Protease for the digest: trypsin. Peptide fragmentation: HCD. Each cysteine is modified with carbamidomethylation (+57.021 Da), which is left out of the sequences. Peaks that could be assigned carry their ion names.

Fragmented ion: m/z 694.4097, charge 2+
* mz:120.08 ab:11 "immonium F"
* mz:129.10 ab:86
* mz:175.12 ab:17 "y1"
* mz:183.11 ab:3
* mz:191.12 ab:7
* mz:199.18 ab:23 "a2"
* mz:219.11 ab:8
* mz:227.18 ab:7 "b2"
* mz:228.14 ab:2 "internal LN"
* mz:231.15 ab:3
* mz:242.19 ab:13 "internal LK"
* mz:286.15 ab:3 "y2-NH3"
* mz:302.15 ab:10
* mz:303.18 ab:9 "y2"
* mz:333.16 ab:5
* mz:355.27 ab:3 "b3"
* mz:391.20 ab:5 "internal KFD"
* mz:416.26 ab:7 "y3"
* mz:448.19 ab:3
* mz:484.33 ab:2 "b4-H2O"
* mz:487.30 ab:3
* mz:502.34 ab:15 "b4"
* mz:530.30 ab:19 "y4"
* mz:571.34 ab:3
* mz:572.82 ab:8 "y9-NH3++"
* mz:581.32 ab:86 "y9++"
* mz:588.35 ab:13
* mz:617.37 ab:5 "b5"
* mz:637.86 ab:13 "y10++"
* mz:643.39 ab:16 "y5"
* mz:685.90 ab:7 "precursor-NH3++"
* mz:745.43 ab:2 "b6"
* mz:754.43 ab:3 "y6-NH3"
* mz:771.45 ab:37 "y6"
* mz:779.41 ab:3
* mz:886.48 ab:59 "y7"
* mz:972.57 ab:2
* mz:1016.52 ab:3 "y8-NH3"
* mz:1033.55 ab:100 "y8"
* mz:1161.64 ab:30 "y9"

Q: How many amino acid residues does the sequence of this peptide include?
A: Its length is 11 residues.

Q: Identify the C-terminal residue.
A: Arginine (R)

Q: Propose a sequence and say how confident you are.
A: LLKFDQLNIQR
P(correct): 99%

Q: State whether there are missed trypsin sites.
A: The enzyme failed to cut after K3, giving a count of 1.

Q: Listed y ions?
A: y1, y2, y3, y4, y5, y6, y7, y8, y9 and y10.